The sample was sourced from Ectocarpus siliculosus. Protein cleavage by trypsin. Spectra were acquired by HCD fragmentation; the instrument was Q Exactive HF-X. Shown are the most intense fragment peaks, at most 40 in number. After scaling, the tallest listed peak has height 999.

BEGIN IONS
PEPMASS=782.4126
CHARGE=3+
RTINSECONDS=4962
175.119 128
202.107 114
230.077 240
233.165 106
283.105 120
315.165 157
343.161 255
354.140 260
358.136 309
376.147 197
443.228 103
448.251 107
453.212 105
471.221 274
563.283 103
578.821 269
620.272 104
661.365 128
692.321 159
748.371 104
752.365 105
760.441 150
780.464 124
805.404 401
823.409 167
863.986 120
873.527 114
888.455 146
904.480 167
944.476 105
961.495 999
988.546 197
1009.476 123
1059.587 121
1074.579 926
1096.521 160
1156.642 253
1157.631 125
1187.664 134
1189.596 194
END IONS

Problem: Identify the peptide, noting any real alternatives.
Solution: DGGLVKPLFM[Oxidation]DPADLVEAWKK
Conf.: 99%

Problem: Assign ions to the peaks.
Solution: 230.077 -> b3 | 315.165 -> a4 | 343.161 -> b4 | 578.821 -> y10²⁺ | 661.365 -> y5 | 760.441 -> y6 | 780.464 -> b8 | 873.527 -> y7 | 888.455 -> y15²⁺ | 988.546 -> y8 | 1059.587 -> y9 | 1074.579 -> b10 | 1156.642 -> y10 | 1189.596 -> b11

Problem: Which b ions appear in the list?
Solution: b3, b4, b8, b10 and b11.

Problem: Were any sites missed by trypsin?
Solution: Yes: after K20 (1 in all).